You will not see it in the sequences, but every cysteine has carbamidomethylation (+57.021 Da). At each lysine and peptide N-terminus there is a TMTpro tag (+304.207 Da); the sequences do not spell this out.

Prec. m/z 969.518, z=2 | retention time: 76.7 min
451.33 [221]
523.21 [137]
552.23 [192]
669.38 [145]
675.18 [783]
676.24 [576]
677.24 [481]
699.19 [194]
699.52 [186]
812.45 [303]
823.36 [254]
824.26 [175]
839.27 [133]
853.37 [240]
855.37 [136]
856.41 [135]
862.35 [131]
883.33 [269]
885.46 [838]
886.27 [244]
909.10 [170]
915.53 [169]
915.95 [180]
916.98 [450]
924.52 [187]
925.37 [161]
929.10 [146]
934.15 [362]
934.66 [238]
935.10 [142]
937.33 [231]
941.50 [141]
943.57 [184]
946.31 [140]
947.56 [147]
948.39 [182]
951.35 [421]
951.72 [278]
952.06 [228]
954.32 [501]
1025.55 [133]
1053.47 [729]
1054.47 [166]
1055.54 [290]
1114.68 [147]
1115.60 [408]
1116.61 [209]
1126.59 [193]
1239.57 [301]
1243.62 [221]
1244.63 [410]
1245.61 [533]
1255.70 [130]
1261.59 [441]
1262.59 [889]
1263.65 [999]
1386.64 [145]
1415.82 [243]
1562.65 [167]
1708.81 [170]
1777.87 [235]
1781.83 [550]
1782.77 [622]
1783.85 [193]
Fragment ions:
y1 +K: 451.33
y2 +T: 552.23
y5 +GEF: 885.46
y7 +AV: 1055.54
y8 +A: 1126.59
y9 +E: 1255.70
y11 +FC: 1562.65
b2 +AF: 523.21
b4 +CE: 812.45
b5 +A: 883.33
b6 +A: 954.32
b7 +V: 1053.47
b9 +GE: 1239.57
b10 +F: 1386.64
a5: 855.37
y3 or y10-H2O 2+: 699.52
y5 isotope: 886.27
b7 isotope: 1054.47
Leading candidate: AFCEAAVGEFTK - secure, 99%
Modifications: only the fixed ones; Elemental formula: C75[13C]14H138N16[15N]4O25S; Species: Streptomyces formicae

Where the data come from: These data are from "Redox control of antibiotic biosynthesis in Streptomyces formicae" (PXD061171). The sample was sourced from Streptomyces formicae. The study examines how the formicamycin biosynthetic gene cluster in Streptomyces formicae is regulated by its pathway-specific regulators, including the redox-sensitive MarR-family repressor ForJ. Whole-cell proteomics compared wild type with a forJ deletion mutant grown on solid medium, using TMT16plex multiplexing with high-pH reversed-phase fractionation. Experimental condition: material: whole-cell biomass; medium: SFM agar; time: 5 days growth. The peptides come from proteins digested with trypsin. MS instrument: Orbitrap Eclipse | fragmentation: CID. Fragments were measured at unit resolution, so match them within 0.5 m/z.